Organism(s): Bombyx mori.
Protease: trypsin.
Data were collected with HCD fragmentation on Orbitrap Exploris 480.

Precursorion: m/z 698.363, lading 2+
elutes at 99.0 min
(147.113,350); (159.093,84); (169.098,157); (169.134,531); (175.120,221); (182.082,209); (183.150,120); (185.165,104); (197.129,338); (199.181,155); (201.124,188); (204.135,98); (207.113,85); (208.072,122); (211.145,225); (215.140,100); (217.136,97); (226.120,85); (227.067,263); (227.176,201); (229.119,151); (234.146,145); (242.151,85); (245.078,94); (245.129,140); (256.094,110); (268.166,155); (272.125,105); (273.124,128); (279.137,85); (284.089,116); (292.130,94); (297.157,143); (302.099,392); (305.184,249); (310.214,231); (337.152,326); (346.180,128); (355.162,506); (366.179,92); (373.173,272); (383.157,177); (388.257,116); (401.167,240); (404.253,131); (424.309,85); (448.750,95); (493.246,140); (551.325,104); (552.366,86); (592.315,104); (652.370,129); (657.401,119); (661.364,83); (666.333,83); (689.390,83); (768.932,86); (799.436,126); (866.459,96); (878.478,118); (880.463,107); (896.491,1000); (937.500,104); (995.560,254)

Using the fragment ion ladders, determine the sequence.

With a charge of 2+, the precursor at m/z 698.363 amounts to 1394.711 Da as a neutral molecule.

y ladder, starting at 19.018 for water plus a proton, read from the C-terminus:
y1 147.113: +128.095 = K
y3 305.184: +158.071 = perhaps A + S, or G + T (order unknown)
y4 404.253: +99.069 = V
y5 551.325: +147.072 = F
y6 652.370: +101.045 = T
y7 799.436: +147.066 = F
y8 896.491: +97.055 = P
y9 995.560: +99.069 = V
From the last y ion to the whole peptide (MH+): 400.16 = an unassigned stretch

b series from the N-terminal end, starting value H+ (1.007):
b2 245.078: +244.071 = perhaps D + E, or M(+15.99) + P (order unknown)
b3 302.099: +57.021 = G
b4 401.167: +99.068 = V

What the steps support is {244.071}GVVPFTFV{158.071}K; they leave the rest open.

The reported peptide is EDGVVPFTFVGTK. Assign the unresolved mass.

ED weighs 244.070, for the gap of 244.071.
GT weighs 158.069, for the gap of 158.071.
Its calculated mass is 1394.708 Da, and the precursor gives 1394.711.

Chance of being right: 99%
Matched peaks:
147.113  y1
227.067  b2-H2O
245.078  b2
272.125  internal DGV
284.089  b3-H2O
302.099  b3
305.184  y3
346.180  internal PFT
373.173  a4
383.157  b4-H2O
401.167  b4
404.253  y4
448.750  y8²⁺
493.246  internal PFTF
551.325  y5
592.315  internal PFTFV
652.370  y6
799.436  y7
878.478  y8-H2O
896.491  y8
995.560  y9